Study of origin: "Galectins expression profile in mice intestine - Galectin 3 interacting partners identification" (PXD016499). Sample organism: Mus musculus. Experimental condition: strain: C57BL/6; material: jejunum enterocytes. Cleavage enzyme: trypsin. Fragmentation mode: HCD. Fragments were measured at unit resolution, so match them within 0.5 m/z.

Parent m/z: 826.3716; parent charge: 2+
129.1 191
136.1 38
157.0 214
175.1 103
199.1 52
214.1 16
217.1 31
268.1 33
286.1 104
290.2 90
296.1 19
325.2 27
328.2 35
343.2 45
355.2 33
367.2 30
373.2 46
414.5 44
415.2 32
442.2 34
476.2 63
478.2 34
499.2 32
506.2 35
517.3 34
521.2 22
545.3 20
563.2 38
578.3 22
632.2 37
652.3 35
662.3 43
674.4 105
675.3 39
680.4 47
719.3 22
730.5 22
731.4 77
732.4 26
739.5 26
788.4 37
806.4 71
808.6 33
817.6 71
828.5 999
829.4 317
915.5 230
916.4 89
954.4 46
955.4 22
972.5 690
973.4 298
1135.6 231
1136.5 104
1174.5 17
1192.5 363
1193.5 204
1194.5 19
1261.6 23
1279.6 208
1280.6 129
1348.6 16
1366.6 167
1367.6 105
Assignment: GVESSGYGSPGPTWDR [99%]
Chemical formula: C71H102N20O26
Calculated mass: 1650.7274 Da
Precursor mass error: +0.7 ppm
Cleavages seen: 13 of 15
Organism: Mus musculus
Specificity: one end was not made by the enzyme
Residues the ladder does not order: G1-V2, P12-T13
Fragment annotation: 828.5 y7 | 972.5 y9 | 1192.5 y11 | 829.4 y7 M+1 | 973.4 y9 M+1 | 1135.6 y10 | 915.5 y8 | 157.0 b2 | 1279.6 y12 | 1193.5 y11 M+1 | 129.1 a2 | 1366.6 y13 | 1280.6 y12 M+1 | 674.4 y5 | 1367.6 y13 M+1 | 1136.5 y10 M+1 | 286.1 b3 | 175.1 y1 | 290.2 y2 | 916.4 y8 M+1 | 731.4 y6 | 806.4 b9-H2O | 476.2 y3 | 680.4 b7 | 954.4 y9-H2O | 373.2 b4 | 662.3 b7-H2O | 675.3 y5 M+1 | 136.1 imm(Y) | 652.3 a7 | 442.2 b5-H2O | 517.3 b6 | 268.1 b3-H2O | 355.2 b4-H2O | 499.2 b6-H2O | 732.4 y6 M+1 | 1261.6 y12-H2O | 719.3 b8-H2O | 1174.5 y11-H2O | 1348.6 y13-H2O